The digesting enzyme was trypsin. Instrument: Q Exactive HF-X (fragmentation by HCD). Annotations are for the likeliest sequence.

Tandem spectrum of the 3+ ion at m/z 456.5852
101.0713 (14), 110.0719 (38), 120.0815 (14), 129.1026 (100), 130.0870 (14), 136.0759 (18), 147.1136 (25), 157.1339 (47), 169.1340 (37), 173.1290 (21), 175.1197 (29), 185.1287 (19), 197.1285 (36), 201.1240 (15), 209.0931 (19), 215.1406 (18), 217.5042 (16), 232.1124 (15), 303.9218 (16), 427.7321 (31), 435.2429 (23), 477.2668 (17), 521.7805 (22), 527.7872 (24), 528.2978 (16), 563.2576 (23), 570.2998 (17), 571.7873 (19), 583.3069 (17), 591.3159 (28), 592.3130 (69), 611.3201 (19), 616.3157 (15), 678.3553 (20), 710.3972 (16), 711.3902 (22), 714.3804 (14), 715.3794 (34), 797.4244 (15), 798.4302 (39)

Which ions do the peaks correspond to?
{"y1": 175.1197, "y6": 710.3972, "y7": 797.4244, "y8++": 427.7321, "y9++": 477.2668, "y10++": 527.7872, "y11++": 592.3130, "b2": 185.1287, "y11-H2O++": 583.3069, "a2": 157.1339, "imm. Q": 101.0713}

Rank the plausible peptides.
ALETVGSRPPGQR - 0.99

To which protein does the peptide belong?
Alpha-(1,3)-fucosyltransferase 4 (Fut4, Q11127), residues 182 to 194.

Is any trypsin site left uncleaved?
No site was missed.